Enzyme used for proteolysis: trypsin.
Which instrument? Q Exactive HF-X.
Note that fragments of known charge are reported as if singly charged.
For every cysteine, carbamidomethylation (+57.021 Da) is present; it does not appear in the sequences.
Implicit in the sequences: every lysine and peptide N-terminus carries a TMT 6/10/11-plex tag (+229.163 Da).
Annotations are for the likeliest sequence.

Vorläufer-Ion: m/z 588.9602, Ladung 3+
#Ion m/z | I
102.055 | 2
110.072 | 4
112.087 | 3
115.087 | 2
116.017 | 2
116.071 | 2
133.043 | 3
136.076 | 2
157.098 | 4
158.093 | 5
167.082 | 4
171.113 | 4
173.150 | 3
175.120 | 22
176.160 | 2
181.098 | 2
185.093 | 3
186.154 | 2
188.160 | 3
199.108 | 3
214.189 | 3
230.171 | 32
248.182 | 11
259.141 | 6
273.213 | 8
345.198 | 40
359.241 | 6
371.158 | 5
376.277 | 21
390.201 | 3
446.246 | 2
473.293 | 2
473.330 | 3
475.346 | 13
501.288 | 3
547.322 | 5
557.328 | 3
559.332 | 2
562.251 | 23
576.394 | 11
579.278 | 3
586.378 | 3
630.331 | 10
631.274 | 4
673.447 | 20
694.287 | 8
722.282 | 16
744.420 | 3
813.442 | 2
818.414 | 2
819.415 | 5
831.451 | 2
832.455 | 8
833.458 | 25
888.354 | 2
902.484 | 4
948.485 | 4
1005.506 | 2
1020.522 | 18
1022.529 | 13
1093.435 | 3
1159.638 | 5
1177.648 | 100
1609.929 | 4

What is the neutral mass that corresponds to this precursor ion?
(m/z − 1.00728) × 3 = 1763.859 Da.

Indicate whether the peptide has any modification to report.
No, none to report.

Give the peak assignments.
133.043 (immonium C(cam)) | 230.171 (whole tag) | 376.277 (y1) | 390.201 (b1) | 475.346 (y2) | 562.251 (b3) | 576.394 (y3) | 673.447 (y4) | 694.287 (a4) | 722.282 (b4) | 888.354 (b6-H2O)

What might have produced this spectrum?
CGDCPSADPTVK [almost certain, 99%]

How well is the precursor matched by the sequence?
The expected m/z is 588.9602, making the error 0.0 ppm.